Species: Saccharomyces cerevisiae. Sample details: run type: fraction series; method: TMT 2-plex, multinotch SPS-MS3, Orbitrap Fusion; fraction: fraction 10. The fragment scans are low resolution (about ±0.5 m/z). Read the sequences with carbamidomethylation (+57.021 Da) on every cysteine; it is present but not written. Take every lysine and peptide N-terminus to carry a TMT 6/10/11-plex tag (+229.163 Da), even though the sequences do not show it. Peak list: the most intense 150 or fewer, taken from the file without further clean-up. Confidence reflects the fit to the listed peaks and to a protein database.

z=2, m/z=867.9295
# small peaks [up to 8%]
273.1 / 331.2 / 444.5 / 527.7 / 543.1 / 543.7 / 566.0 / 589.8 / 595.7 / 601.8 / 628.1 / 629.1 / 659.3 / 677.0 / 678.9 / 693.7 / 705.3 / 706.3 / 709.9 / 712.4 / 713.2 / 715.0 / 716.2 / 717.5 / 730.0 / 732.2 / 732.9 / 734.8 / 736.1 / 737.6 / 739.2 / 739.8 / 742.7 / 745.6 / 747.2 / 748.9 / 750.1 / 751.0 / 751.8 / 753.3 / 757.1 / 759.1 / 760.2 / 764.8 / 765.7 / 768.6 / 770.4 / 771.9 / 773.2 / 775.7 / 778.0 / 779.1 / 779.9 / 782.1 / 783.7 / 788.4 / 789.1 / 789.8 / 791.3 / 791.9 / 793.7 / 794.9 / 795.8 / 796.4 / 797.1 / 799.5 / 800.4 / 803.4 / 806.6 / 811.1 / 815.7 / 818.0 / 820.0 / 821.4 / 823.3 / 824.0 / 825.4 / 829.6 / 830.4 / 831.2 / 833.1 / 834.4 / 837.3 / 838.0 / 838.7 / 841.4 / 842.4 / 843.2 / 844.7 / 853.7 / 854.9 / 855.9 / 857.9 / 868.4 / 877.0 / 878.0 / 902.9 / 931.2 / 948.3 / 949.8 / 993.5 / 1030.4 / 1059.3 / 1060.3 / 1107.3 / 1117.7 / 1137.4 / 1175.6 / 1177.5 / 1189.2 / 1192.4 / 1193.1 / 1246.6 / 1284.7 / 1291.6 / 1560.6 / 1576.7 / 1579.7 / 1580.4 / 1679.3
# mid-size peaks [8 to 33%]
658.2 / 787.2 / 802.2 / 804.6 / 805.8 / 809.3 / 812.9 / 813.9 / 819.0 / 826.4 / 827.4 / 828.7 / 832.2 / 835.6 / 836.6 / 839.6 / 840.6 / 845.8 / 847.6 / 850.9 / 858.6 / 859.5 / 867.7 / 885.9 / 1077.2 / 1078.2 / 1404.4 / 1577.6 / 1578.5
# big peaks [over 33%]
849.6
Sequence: no peptide assigned
Neutral mass: 1733.844 Da